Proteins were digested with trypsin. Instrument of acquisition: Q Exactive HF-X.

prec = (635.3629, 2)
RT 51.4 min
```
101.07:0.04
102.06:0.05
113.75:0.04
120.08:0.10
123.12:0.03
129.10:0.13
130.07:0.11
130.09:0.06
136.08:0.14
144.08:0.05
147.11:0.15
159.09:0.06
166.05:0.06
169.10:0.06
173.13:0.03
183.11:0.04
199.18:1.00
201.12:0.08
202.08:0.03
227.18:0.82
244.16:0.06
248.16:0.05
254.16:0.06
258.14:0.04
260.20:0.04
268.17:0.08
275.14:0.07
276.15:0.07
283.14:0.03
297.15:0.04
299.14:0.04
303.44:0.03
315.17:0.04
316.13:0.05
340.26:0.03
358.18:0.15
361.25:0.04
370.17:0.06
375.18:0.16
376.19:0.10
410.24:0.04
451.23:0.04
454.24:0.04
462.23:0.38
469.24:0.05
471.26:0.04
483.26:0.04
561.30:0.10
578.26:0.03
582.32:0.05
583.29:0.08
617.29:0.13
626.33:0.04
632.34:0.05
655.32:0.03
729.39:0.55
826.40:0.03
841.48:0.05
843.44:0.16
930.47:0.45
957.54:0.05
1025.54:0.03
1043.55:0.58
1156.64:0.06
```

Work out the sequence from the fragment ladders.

With a charge of 2+, the precursor at m/z 635.3629 amounts to 1268.711 Da as a neutral molecule.

Starting from water plus a proton (19.018), the y series reads from the C-terminus:
y1 147.11: +128.09 = K
y2 276.15: +129.04 = E
y3 462.23: +186.08 = W
y4 561.30: +99.07 = V
y5 632.34: +71.04 = A
y6 729.39: +97.05 = P
y7 843.44: +114.05 = N
y8 930.47: +87.03 = S
y9 1043.55: +113.08 = L/I
y10 1156.64: +113.09 = L/I
From the end of the y ladder to the whole peptide (MH+): 113.08 = L/I

The b ions, taken from the N-terminus, build up from a proton (1.007):
b2 227.18: +226.17 = tentatively L/I + L/I
b3 340.26: +113.08 = L/I

The spectrum is assigned to ILLSNPAVWEK, calculated mass 1268.713 Da. The mass differences alone cannot distinguish L from I.

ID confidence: 0.99
Peak labels:
m/z 102.06: imm. E
m/z 129.10: y1-H2O+
m/z 130.09: y1-NH3+
m/z 147.11: y1+
m/z 159.09: imm. W
m/z 169.10: int PA
m/z 173.13: int LS-CO
m/z 183.11: int LS-H2O
m/z 199.18: a2+
m/z 201.12: int LS
m/z 202.08: int SN
m/z 227.18: b2+
m/z 258.14: y2-H2O+
m/z 268.17: int PAV
m/z 276.15: y2+
m/z 283.14: int NPA
m/z 297.15: int LSN-H2O
m/z 299.14: int SNP
m/z 315.17: int LSN
m/z 316.13: int WE
m/z 340.26: b3+
m/z 370.17: int SNPA
m/z 454.24: int PAVW
m/z 462.23: y3+
m/z 561.30: y4+
m/z 583.29: int PAVWE
m/z 632.34: y5+
m/z 729.39: y6+
m/z 843.44: y7+
m/z 930.47: y8+
m/z 1025.54: y9-H2O+
m/z 1043.55: y9+
m/z 1156.64: y10+